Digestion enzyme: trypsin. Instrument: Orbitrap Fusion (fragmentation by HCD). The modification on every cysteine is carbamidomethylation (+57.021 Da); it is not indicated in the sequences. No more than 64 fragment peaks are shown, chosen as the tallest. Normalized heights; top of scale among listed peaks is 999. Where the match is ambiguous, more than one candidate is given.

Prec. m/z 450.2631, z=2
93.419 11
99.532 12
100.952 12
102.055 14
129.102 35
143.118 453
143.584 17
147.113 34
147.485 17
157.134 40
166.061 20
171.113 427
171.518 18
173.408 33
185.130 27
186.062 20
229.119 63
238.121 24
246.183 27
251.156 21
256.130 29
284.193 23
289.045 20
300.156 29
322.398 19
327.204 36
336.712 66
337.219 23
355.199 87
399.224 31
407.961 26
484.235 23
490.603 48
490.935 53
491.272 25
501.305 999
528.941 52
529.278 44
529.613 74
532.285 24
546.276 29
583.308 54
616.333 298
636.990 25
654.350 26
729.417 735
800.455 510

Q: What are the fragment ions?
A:
147.113,y1 +K
246.183,y2 +V
501.305,y5 +PSA
251.156,y5(2+)
616.333,y6 +D
729.417,y7 +L
800.455,y8 +A
171.113,b2 +VA
399.224,b4 +LD
583.308,b6 +PS
654.350,b7 +A
129.102,y1-18
300.156,y6-17(2+)
143.118,a2
157.134,internal AL-28
185.130,internal AL
229.119,internal LD
238.121,internal PSA-18
256.130,internal PSA
355.199,internal PSAV

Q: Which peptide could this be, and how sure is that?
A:
1. VALDPSAVK (confidence 99%)